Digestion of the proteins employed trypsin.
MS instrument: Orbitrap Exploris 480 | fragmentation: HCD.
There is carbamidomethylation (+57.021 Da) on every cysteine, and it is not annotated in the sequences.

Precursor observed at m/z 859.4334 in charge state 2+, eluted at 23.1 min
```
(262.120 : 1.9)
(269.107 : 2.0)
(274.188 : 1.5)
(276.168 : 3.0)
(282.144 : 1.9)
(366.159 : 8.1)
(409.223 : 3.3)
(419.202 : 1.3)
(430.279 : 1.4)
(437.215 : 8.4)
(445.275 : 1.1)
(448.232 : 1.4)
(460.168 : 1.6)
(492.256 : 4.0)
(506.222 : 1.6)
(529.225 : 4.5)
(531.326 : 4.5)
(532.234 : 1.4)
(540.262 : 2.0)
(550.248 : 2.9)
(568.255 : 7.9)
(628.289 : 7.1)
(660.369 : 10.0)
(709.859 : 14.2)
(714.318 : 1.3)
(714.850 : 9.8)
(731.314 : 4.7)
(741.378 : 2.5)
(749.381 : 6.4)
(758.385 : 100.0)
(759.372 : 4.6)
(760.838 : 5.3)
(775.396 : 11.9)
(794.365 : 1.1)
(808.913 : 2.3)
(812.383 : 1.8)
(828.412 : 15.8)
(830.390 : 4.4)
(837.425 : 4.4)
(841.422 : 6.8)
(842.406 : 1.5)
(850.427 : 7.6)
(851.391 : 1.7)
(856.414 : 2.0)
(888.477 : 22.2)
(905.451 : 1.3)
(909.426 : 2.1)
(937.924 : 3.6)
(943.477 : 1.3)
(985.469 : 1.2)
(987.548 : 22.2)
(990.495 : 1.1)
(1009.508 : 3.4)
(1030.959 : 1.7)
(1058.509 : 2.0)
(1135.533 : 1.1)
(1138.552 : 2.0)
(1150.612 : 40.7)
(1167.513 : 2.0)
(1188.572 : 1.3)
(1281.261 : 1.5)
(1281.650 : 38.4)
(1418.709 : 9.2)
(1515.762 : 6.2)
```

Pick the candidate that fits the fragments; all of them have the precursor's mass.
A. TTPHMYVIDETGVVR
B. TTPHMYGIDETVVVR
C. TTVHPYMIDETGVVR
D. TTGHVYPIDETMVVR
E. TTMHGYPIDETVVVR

Best fit: A

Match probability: 99%
Ions assigned: 274.188 y2; 430.279 y4; 531.326 y5; 660.369 y6; 775.396 y7; 888.477 y8; 987.548 y9; 1150.612 y10; 1281.650 y11; 1418.709 y12; 709.859 y12^2; 1515.762 y13; 758.385 y13^2; 808.913 y14^2; 437.215 b4; 568.255 b5; 731.314 b6; 830.390 b7; 943.477 b8; 1058.509 b9; 749.381 y13-18^2; 282.144 b3-18; 419.202 b4-18; 550.248 b5-18; 812.383 b7-18; 409.223 a4; 540.262 a5; 850.427 parent-18^2; 269.107 int. HM; 366.159 int. PHM; 529.225 int. PHMY; 628.289 int. PHMYV; 741.378 int. PHMYVI